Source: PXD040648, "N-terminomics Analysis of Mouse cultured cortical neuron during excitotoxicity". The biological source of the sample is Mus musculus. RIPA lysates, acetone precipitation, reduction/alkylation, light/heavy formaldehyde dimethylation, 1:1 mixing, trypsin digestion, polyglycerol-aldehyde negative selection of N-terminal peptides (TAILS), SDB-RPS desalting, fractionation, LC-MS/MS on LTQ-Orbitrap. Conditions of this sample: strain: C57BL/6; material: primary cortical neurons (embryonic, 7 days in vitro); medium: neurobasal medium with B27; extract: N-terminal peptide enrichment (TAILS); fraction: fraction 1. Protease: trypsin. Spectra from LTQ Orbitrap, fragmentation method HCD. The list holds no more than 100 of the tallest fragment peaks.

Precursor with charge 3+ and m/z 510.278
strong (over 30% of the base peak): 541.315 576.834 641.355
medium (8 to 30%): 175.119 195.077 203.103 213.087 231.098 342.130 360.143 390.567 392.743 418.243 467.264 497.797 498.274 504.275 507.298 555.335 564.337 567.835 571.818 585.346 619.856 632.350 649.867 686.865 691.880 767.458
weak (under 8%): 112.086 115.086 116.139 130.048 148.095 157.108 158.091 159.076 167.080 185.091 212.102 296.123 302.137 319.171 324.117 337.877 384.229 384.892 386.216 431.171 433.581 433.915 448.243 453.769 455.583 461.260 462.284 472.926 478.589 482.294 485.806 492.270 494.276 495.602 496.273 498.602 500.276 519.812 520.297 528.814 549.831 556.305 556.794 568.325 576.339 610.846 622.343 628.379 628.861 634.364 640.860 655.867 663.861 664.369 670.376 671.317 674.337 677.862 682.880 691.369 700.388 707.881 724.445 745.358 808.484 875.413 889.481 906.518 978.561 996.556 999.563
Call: [Acetyl]-STEASARPLRVGSR (99%)
Calculated mass: 1527.8118 Da
Cleavages seen: 8 of 13
Annotation:
175.119 → y1
319.171 → y3
418.243 → y4
392.743 → y7^2
549.831 → y10^2
585.346 → y11^2
390.567 → y11^3
649.867 → y12^2
433.581 → y12^3
700.388 → y13^2
467.264 → y13^3
130.048 → b1
231.098 → b2
360.143 → b3
431.171 → b4
745.358 → b7
556.305 → b10^2
677.862 → b13^2
157.108 → y1-H2O
158.091 → y1-NH3
767.458 → y7-NH3
384.229 → y7-NH3^2
462.284 → y8-NH3^2
497.797 → y9-NH3^2
541.315 → y10-NH3^2
576.339 → y11-H2O^2
576.834 → y11-NH3^2
640.860 → y12-H2O^2
641.355 → y12-NH3^2
691.880 → y13-NH3^2
213.087 → b2-H2O
342.130 → b3-H2O
203.103 → a2
504.275 → parent-H2O^3
159.076 → AS internal
302.137 → TEA internal
386.216 → ASAR internal
112.086 → Imm-R-NH3
433.915 → y12^3+i